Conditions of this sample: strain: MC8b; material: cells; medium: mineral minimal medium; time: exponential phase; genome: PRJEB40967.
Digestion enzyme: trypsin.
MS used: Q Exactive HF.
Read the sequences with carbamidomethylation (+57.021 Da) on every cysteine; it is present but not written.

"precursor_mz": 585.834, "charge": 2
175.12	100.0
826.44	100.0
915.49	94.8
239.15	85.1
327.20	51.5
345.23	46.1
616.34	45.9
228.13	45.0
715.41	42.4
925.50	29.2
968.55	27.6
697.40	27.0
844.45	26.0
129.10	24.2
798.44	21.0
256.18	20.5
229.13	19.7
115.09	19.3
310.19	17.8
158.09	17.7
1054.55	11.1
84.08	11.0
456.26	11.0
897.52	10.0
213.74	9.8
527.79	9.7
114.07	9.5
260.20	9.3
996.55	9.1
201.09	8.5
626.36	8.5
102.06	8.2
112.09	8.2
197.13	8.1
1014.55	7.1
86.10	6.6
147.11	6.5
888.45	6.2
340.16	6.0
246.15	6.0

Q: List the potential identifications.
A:
#1 VRAEVAAEVAR, probability 99%

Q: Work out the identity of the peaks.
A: 175.12 y(1), 246.15 y(2), 345.23 y(3), 616.34 y(6), 715.41 y(7), 844.45 y(8), 915.49 y(9), 256.18 b(2), 456.26 b(4), 626.36 b(6), 697.40 b(7), 826.44 b(8), 925.50 b(9), 996.55 b(10), 158.09 y(1)-NH3, 229.13 y(2)-NH3, 527.79 y(10)-NH3^2, 239.15 b(2)-NH3, 310.19 b(3)-NH3, 798.44 a(8), 897.52 a(9), 968.55 a(10), 201.09 AE internal, 102.06 immonium E, 112.09 immonium R-NH3

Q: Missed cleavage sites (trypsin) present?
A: 1 skipped, after R2.

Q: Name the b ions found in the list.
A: b2, b4, b6, b7, b8, b9 and b10.